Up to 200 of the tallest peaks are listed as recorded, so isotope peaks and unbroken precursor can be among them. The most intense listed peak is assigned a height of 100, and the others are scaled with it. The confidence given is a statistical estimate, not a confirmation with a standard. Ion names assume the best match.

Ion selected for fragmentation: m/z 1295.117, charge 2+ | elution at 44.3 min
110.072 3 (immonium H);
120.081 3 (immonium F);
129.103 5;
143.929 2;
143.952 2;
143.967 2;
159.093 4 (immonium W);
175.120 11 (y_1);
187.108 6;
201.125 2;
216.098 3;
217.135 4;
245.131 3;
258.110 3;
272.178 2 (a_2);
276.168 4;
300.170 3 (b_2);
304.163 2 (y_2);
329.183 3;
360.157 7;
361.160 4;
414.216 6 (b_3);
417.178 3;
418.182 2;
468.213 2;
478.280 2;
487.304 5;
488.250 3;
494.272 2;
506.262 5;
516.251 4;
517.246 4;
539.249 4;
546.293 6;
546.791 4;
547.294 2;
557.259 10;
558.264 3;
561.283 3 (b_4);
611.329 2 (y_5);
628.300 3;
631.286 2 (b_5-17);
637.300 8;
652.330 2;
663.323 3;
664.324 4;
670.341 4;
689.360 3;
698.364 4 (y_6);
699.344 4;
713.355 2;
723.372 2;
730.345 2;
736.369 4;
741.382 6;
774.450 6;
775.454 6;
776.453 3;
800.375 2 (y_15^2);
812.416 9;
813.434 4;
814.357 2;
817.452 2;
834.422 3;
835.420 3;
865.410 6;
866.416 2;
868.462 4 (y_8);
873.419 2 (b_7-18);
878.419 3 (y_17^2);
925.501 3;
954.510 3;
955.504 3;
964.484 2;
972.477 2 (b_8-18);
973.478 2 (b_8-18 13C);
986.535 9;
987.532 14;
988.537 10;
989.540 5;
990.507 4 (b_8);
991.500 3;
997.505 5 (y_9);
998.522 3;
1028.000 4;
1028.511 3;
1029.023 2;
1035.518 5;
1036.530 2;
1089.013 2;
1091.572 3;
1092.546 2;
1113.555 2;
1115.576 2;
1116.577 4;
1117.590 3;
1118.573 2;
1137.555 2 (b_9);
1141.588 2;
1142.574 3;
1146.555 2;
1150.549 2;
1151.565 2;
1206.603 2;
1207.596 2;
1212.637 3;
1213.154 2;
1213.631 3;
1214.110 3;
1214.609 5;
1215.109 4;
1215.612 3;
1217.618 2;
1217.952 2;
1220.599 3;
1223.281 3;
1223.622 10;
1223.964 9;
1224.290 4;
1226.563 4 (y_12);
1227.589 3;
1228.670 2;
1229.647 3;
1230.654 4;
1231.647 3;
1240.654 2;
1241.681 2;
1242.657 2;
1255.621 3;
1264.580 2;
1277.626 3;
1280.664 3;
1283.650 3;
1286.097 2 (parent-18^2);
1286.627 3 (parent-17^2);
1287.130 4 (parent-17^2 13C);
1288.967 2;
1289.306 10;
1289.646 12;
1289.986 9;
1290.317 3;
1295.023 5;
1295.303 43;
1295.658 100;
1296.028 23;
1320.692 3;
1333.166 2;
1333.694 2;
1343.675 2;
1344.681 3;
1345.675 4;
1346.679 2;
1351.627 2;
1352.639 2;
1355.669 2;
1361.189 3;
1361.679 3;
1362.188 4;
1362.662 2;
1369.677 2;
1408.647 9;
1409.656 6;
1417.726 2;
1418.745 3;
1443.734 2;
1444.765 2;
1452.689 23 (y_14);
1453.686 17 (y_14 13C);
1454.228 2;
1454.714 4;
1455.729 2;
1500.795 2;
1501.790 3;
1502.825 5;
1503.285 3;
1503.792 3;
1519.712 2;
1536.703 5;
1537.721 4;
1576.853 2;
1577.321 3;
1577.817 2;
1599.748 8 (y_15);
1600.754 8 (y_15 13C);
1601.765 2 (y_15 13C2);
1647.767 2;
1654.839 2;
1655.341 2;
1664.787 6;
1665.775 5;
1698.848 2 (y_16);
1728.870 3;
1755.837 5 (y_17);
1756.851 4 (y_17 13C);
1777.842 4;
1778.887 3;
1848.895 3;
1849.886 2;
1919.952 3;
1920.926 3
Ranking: {"WLNFSWGVFPEGGDEGISGHLER": "near certain"}
Modified residues: none; Backbone bonds with an ion: 14 of 22; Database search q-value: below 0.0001; Order not shown by the fragments: W1-L2, S5-W6, P10-E11, G12-D14, G16-I17, G19-L21

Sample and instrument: Species listed for the study: Nitratidesulfovibrio vulgaris str. Hildenborough and Methanococcus maripaludis S2. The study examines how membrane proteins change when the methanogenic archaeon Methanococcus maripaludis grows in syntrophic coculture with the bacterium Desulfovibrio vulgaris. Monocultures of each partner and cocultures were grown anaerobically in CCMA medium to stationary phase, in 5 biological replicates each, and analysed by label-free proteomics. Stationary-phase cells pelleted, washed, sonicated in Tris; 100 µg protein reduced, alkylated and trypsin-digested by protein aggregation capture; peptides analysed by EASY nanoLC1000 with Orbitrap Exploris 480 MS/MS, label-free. The sample: material: whole cells; medium: CCMA medium, anaerobic, 37 °C; time: stationary phase. Proteolysis: trypsin. Precursors were fragmented using HCD; instrument: Orbitrap Exploris 480.